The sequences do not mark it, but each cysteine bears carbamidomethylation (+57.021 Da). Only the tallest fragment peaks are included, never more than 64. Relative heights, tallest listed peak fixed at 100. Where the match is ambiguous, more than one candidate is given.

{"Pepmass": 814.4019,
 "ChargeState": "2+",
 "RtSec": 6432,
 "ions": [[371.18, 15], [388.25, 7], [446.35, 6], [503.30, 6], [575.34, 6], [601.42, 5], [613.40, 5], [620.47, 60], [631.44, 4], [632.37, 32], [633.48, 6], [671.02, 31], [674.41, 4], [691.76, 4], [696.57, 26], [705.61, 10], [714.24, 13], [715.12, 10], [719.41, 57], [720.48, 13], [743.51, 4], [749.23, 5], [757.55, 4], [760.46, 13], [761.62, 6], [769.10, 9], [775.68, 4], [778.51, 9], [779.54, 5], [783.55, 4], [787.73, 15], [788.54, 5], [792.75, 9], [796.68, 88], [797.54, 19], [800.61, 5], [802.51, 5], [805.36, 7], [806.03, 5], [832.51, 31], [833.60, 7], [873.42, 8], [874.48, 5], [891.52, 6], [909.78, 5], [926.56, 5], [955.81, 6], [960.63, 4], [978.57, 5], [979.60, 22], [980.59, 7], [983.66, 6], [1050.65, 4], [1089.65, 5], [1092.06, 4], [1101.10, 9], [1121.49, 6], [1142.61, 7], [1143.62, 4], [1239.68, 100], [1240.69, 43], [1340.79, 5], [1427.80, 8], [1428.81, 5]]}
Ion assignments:
- 446.35: y(3)
- 575.34: y(4)
- 632.37: y(5)
- 719.41: y(6)
- 832.51: y(7)
- 979.60: y(8)
- 1142.61: y(9)
- 1239.68: y(10)
- 620.47: y(10)++
- 1340.79: y(11)
- 671.02: y(11)++
- 1427.80: y(12)
- 714.24: y(12)++
- 705.61: y(12)-H2O++
- 371.18: b(4)-H2O
- 631.44: b(6)-H2O
- 778.51: b(7)-H2O
- 891.52: b(8)-H2O
- 978.57: b(9)-H2O
- 633.48: y(5) iso1
- 720.48: y(6) iso1
- 779.54: b(7)-H2O iso1
- 833.60: y(7) iso1
- 980.59: y(8) iso1
- 1143.62: y(9) iso1
- 1240.69: y(10) iso1
- 1428.81: y(12) iso1
Best match: SLSTPYFLSGENFR(+10.01)
Conf.: confident
Chemical formula: C68[13C]6H108N14[15N]4O23 | Monoisotopic mass: 1626.7917 Da | Precursor mass error: -1.5 ppm | Matched intensity: 60% | Measured neutral mass: 1626.789 Da | Residues the ladder does not order: S1-L2, N12-R14

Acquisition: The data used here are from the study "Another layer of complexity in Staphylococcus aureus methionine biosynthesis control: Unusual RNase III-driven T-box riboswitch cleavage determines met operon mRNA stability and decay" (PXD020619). The sample was obtained from Staphylococcus aureus subsp. aureus str. Newman. For digestion, trypsin was used. How were the ions fragmented? By CID. Fragment tolerance: 0.5 m/z.